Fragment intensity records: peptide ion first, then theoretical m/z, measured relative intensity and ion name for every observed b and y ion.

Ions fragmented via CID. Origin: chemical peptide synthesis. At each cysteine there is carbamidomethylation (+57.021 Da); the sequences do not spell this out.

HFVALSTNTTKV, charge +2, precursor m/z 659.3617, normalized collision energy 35
246.181 ... 60 y2
285.135 ... 509 b2
328.182 ... 40 b6^2
347.229 ... 30 y3
378.706 ... 20 b7^2
384.203 ... 140 b3
448.277 ... 50 y4
455.240 ... 170 b4
486.251 ... 60 b9^2
517.298 ... 50 y10^2
536.775 ... 40 b10^2
562.320 ... 50 y5
568.324 ... 210 b5
600.822 ... 240 b11^2
750.399 ... 280 y7
756.404 ... 40 b7
863.483 ... 190 y8
870.447 ... 60 b8
934.520 ... 529 y9
971.495 ... 130 b9
1033.589 ... 999 y10
1072.542 ... 270 b10
1180.657 ... 260 y11
1200.637 ... 10 b11

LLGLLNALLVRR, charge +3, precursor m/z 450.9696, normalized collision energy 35
227.175 ... 70 b2
477.814 ... 60 y8^2
534.356 ... 20 y9^2
562.867 ... 999 y10^2
619.409 ... 50 y11^2
624.408 ... 10 b6

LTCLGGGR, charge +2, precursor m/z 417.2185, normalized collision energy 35
173.595 ... 30 y4^2
175.119 ... 200 y1
215.139 ... 350 b2
230.137 ... 20 y5^2
232.140 ... 20 y2
289.162 ... 110 y3
310.153 ... 450 y6^2
346.183 ... 739 y4
360.677 ... 220 y7^2
375.170 ... 210 b3
459.267 ... 360 y5
488.254 ... 210 b4
545.275 ... 50 b5
602.297 ... 30 b6
619.298 ... 999 y6
659.318 ... 20 b7
720.346 ... 140 y7

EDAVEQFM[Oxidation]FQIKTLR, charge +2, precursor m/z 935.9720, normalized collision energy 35
316.114 ... 105 b3
389.251 ... 315 y3
517.346 ... 473 y4
544.225 ... 53 b5
630.430 ... 315 y5
664.363 ... 158 y10^2
672.284 ... 105 b6
728.884 ... 315 y11^2
758.488 ... 263 y6
778.419 ... 158 y12^2
813.937 ... 999 y13^2
819.352 ... 53 b7
871.451 ... 210 y14^2
905.557 ... 683 y7
1052.592 ... 263 y8
1199.661 ... 473 y9
1327.719 ... 263 y10
1354.598 ... 105 b11
1456.762 ... 210 y11

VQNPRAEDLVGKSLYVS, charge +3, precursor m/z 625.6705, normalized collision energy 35
205.118 ... 24 y2
228.134 ... 36 b2
342.177 ... 12 b3
368.182 ... 24 y3
398.209 ... 12 b7^2
426.745 ... 24 y8^2
455.723 ... 24 b8^2
483.287 ... 12 y9^2
512.265 ... 119 b9^2
540.800 ... 12 y10^2
561.799 ... 178 b10^2
568.298 ... 24 y5
590.309 ... 369 b11^2
595.331 ... 24 b5
605.322 ... 24 y11^2
654.357 ... 24 b12^2
696.393 ... 24 y6
697.873 ... 12 b13^2
753.414 ... 178 y7
754.415 ... 202 b14^2
767.417 ... 95 y14^2
795.411 ... 24 b7
824.439 ... 285 y15^2
835.947 ... 999 b15^2
852.483 ... 59 y8
885.481 ... 619 b16^2
888.468 ... 24 y16^2
910.438 ... 36 b8
965.567 ... 12 y9
1023.522 ... 36 b9
1122.590 ... 48 b10

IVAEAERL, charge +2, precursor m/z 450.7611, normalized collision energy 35
213.160 ... 350 b2
284.197 ... 50 b3
288.203 ... 20 y2
344.685 ... 40 y6^2
385.214 ... 130 b7^2
394.219 ... 30 y7^2
413.239 ... 80 b4
417.246 ... 60 y3
484.277 ... 30 b5
488.283 ... 100 y4
613.319 ... 10 b6
617.325 ... 110 y5
688.362 ... 999 y6
769.420 ... 30 b7
787.431 ... 30 y7

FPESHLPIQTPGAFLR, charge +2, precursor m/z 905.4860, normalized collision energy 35
288.203 ... 20 y2
374.171 ... 20 b3
461.203 ... 20 b4
506.309 ... 20 y4
525.274 ... 10 b9^2
563.330 ... 10 y5
575.798 ... 20 b10^2
598.262 ... 80 b5
660.383 ... 150 y6
675.388 ... 50 y12^2
688.354 ... 10 b13^2
711.346 ... 460 b6
718.904 ... 80 y13^2
761.430 ... 140 y7
783.425 ... 60 y14^2
808.399 ... 30 b7
818.430 ... 40 b15^2
831.952 ... 60 y15^2
889.489 ... 80 y8
921.483 ... 20 b8
1049.542 ... 80 b9
1099.626 ... 999 y10
1150.589 ... 60 b10
1212.710 ... 140 y11
1247.642 ... 10 b11
1349.769 ... 30 y12
1436.801 ... 20 y13
1522.769 ... 30 b14
1565.844 ... 10 y14
1635.853 ... 60 b15

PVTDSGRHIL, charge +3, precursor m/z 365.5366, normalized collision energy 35
132.102 ... 50 y1
197.128 ... 90 b2
245.186 ... 60 y2
298.176 ... 20 b3
341.703 ... 999 y6^2
357.182 ... 80 b7^2
399.217 ... 20 y7^2
413.203 ... 340 b4
425.712 ... 350 b8^2
449.741 ... 500 y8^2
482.254 ... 200 b9^2
499.275 ... 220 y9^2
500.235 ... 30 b5
682.399 ... 10 y6
850.417 ... 10 b8

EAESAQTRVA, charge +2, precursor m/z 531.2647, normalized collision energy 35
189.123 ... 186 y2
201.087 ... 80 b2
287.669 ... 27 y5^2
330.130 ... 93 b3
345.224 ... 253 y3
417.162 ... 40 b4
431.225 ... 293 y8^2
437.207 ... 360 b8^2
446.272 ... 559 y4
466.743 ... 27 y9^2
486.741 ... 999 b9^2
488.199 ... 186 b5
574.331 ... 519 y5
616.257 ... 120 b6
645.368 ... 146 y6
717.305 ... 120 b7
732.400 ... 320 y7
861.442 ... 120 y8
873.406 ... 306 b8
932.480 ... 53 y9